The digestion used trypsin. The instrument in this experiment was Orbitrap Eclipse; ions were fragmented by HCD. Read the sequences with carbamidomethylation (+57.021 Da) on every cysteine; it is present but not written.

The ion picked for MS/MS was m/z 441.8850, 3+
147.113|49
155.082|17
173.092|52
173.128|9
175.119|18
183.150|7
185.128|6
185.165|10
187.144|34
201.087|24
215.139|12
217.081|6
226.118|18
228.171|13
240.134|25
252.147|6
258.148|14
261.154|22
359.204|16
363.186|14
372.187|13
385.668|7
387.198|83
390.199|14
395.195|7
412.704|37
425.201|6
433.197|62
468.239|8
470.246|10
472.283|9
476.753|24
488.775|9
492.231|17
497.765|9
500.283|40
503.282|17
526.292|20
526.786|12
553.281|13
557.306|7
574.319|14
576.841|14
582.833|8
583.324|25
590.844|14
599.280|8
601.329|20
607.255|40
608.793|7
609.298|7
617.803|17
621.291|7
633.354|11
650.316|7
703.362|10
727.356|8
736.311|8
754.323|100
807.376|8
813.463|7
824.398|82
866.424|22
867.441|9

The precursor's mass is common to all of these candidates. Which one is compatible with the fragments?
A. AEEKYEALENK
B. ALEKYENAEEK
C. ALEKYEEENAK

A - AEEKYEALENK.

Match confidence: very high
Identified fragments: 173.092 = a2, 147.113 = y1, 201.087 = b2, 261.154 = y2, 866.424 = y7, 617.803 = y10-H2O++, 503.282 = y4, 390.199 = y3, 574.319 = y5, 553.281 = y9-H2O++, 372.187 = y3-H2O, 703.362 = y6, 497.765 = y8++, 621.291 = b5, 425.201 = y7-NH3++, 252.147 = y4++
Likely also present: RTEITIVKPQESAHR [z=4] - 175.119 = y1, 387.198 = b3, 470.246 = y4, 500.283 = b4, 601.329 = b5, 824.398 = y7